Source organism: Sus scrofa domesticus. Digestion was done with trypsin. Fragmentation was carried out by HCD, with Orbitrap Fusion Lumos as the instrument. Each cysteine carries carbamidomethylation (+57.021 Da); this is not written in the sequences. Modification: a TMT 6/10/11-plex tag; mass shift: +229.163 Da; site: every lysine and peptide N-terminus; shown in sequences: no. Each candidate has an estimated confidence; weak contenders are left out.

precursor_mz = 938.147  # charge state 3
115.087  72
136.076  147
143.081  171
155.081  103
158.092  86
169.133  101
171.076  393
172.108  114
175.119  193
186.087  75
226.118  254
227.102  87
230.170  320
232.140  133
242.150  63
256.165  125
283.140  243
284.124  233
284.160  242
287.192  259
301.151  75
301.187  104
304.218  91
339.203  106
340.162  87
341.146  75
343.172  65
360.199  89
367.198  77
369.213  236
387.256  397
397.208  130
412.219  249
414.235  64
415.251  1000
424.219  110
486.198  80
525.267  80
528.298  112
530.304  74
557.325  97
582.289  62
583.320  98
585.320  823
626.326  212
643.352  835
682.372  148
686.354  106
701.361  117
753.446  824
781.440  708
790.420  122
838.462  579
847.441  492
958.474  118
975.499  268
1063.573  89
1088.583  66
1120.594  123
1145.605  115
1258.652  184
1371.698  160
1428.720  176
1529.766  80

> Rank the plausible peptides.
GQP(ox)GPVGPQGYTGP(ox)P(ox)GLQGFP(ox)GLQGR [0.90]

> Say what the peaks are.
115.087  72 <n/a>
136.076  147 <immonium Y>
143.081  171 <internal P(ox)G-CO>
155.081  103 <internal GP>
158.092  86 <y1-NH3>
169.133  101 <n/a>
171.076  393 <internal P(ox)G>
172.108  114 <n/a>
175.119  193 <y1>
186.087  75 <internal QG>
226.118  254 <internal PQ>
227.102  87 <internal P(ox)P(ox)>
230.170  320 <tag ion>
232.140  133 <y2>
242.150  63 <internal LQ>
256.165  125 <n/a>
283.140  243 <internal GPQ>
284.124  233 <internal GP(ox)P(ox)>
284.160  242 <internal P(ox)GL>
287.192  259 <b1>
301.151  75 <n/a>
301.187  104 <n/a>
304.218  91 <n/a>
339.203  106 <n/a>
340.162  87 <internal GPQG>
341.146  75 <internal GP(ox)P(ox)G>
343.172  65 <y3-NH3>
360.199  89 <y3>
367.198  77 <internal P(ox)GPV>
369.213  236 <n/a>
387.256  397 <a2>
397.208  130 <internal P(ox)P(ox)GL>
412.219  249 <internal P(ox)GLQ>
414.235  64 <n/a>
415.251  1000 <b2>
424.219  110 <internal P(ox)GPVG>
486.198  80 <n/a>
525.267  80 <internal P(ox)P(ox)GLQ>
528.298  112 <b3>
530.304  74 <y5>
557.325  97 <a4>
582.289  62 <internal P(ox)P(ox)GLQG>
583.320  98 <n/a>
585.320  823 <b4>
626.326  212 <y6-NH3>
643.352  835 <y6>
682.372  148 <b5>
686.354  106 <y13++>
701.361  117 <n/a>
753.446  824 <a6>
781.440  708 <b6>
790.420  122 <y7>
838.462  579 <b7>
847.441  492 <y8>
958.474  118 <y9-NH3>
975.499  268 <y9>
1063.573  89 <b9>
1088.583  66 <y10>
1120.594  123 <b10>
1145.605  115 <y11>
1258.652  184 <y12>
1371.698  160 <y13>
1428.720  176 <y14>
1529.766  80 <y15>

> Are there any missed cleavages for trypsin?
There are none.

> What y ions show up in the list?
y1, y2, y3, y5, y6, y7, y8, y9, y10, y11, y12, y13, y14 and y15.

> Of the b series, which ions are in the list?
b1, b2, b3, b4, b5, b6, b7, b9 and b10.

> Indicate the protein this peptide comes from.
Collagen type IV alpha 2 chain (COL4A2, A0A8D0V5T4), residues 214 to 239; it is shared, with other genes numbering 2.